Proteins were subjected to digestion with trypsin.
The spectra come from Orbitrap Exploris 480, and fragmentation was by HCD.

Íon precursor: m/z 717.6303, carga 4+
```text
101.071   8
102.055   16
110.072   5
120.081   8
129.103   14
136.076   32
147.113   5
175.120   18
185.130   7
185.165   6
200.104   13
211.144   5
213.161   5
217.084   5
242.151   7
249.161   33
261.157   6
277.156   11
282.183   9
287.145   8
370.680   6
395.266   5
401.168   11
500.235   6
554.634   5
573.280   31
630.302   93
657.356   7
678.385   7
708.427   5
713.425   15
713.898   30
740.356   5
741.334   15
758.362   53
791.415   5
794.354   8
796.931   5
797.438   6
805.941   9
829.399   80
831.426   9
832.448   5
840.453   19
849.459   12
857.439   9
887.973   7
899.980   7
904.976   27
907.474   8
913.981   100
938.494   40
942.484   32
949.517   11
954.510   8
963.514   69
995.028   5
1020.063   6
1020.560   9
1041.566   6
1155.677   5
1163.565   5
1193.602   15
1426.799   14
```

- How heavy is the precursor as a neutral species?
  Multiplying (m/z − 1.00728) by 4 gives a neutral mass of 2866.492 Da.

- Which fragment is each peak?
  175.120 y1 +R; 573.280 y4 +PWD; 287.145 y4++; 630.302 y5 +G; 758.362 y6 +Q; 829.399 y7 +A; 942.484 y8 +I; 211.144 b2 +IP; 282.183 b3 +A; 395.266 b4 +L; 678.385 b13++; 1426.799 b14 +A; 713.898 b14++; 805.941 b16++ +PS; 849.459 b17++ +S; 913.981 b18++ +E; 963.514 b19++ +V; 1020.063 b20++ +I; 740.356 y6-H2O; 741.334 y6-NH3; 370.680 y6-H2O++; 796.931 b16-H2O++; 797.438 b16-NH3++; 904.976 b18-H2O++; 954.510 b19-H2O++; 185.130 int(AL); 185.165 int(VI-CO); 200.104 int(AQ); 213.161 int(VI); 217.084 int(SE); 242.151 int(ALG); 401.168 int(PSSE); 500.235 int(PSSEV); 101.071 Imm-Q; 102.055 Imm-E; 110.072 Imm-H; 120.081 Imm-F; 136.076 Imm-Y; 1020.560 b20++ M+1

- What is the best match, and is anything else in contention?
  IPALGYKGGLHTFAPSSEVIAQGPWDR (confidence 99%)